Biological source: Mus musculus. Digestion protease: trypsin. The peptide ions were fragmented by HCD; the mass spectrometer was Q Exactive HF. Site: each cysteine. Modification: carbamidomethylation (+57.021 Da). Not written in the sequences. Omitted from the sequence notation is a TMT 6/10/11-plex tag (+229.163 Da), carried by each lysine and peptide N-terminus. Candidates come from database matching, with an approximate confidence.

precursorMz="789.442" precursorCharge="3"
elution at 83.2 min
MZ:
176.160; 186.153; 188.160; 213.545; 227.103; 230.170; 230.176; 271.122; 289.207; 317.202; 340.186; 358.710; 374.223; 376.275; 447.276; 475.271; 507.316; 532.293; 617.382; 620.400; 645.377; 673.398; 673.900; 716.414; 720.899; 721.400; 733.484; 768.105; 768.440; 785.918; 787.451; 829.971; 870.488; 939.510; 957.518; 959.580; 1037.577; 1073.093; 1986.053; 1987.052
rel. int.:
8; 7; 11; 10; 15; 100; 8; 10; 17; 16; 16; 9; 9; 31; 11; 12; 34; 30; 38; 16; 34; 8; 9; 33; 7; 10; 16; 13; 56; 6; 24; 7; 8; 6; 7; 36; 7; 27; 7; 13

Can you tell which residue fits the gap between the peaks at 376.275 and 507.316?
With a residue mass of 131.040, methionine (M) matches the gap of 131.041.

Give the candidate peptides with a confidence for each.
SGTGIAAM(+15.99)SVMRPELIMK - good, 90%; else SGTGIAAMSVM(+15.99)RPELIMK - speculative, 10%
Too few site-determining ions to place the modification firmly.

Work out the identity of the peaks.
[(376.275, "y1+"), (507.316, "y2+"), (620.400, "y3+"), (733.484, "y4+"), (959.580, "y6+"), (673.398, "y9++"), (317.202, "b1+"), (374.223, "b2+"), (475.271, "b3+"), (532.293, "b4+"), (645.377, "b5+"), (716.414, "b6+"), (787.451, "b7+"), (870.488, "b8-CH4SO+"), (957.518, "b9-CH4SO+"), (289.207, "a1+"), (447.276, "a3+"), (617.382, "a5+"), (768.105, "parent-CH4SO+++"), (227.103, "internal PE"), (340.186, "internal PEL"), (230.170, "tag ion"), (673.900, "y9++ isotope")]

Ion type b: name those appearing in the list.
b1, b2, b3, b4, b5, b6 and b7.

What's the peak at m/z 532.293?
m/z 532.293 represents b4+, namely the first 4 residues (SGTG), charge 1+.